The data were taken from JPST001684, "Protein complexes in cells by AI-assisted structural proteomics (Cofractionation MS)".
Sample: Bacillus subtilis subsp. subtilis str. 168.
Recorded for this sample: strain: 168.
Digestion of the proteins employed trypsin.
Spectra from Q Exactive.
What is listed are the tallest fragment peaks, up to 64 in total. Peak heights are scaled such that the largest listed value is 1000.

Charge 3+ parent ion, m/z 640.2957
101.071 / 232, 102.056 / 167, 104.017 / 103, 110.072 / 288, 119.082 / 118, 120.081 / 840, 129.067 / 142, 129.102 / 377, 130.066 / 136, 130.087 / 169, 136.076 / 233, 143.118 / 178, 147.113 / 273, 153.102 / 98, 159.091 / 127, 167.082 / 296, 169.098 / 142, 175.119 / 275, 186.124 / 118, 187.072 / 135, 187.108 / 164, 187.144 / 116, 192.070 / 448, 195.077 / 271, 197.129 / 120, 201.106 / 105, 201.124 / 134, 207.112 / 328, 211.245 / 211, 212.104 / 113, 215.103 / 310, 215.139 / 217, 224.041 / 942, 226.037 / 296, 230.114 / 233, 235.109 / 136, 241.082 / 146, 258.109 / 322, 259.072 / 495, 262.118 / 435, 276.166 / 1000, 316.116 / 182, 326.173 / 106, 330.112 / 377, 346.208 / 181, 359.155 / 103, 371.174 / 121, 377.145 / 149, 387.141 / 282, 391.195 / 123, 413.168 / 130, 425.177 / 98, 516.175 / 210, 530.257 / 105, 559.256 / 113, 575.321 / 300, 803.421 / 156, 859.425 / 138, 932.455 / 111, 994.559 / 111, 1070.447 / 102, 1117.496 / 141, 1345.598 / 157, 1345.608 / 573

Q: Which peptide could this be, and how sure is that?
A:
1. [-17.0265]-QM[+15.9949]AGEEITQEEVTQAQK - 0.99

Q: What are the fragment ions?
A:
147.113,y1 +K
346.208,y3 +AQ
575.321,y5 +TQ
803.421,y7 +EV
932.455,y8 +E
259.072,b2 +[-17.0265]-QM[+15.9949]
330.112,b3 +A
387.141,b4 +G
516.175,b5 +E
129.102,y1-H2O
130.087,y1-NH3
195.077,b2-CH4SO
101.071,imm Q
102.056,imm E